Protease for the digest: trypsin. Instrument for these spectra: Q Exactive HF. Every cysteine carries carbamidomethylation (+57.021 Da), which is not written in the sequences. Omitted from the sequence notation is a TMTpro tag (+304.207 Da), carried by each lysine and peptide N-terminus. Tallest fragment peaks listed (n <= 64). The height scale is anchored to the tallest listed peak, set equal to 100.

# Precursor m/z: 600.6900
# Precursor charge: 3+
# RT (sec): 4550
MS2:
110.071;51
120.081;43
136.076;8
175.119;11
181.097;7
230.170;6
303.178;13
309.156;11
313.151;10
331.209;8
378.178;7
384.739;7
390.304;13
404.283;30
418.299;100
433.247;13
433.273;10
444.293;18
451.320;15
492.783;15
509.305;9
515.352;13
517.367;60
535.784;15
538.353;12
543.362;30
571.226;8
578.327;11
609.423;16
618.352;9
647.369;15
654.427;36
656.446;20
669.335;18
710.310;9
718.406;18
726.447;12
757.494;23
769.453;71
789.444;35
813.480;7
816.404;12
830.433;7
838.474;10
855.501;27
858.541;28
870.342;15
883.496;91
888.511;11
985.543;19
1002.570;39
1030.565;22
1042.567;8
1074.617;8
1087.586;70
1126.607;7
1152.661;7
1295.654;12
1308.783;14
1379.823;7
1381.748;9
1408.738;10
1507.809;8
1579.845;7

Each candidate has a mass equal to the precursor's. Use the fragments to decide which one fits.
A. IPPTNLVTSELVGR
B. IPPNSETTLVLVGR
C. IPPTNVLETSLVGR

Choice B (IPPNSETTLVLVGR).

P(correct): 99%
Peak annotations: 175.12 y1, 309.16 int PPN, 331.21 y3, 390.30 a1, 418.30 b1, 444.29 y4, 515.35 b2, 543.36 y5, 656.45 y6, 726.45 b4, 757.49 y7, 813.48 b5, 858.54 y8, 1074.62 y10, 1126.61 b8-H2O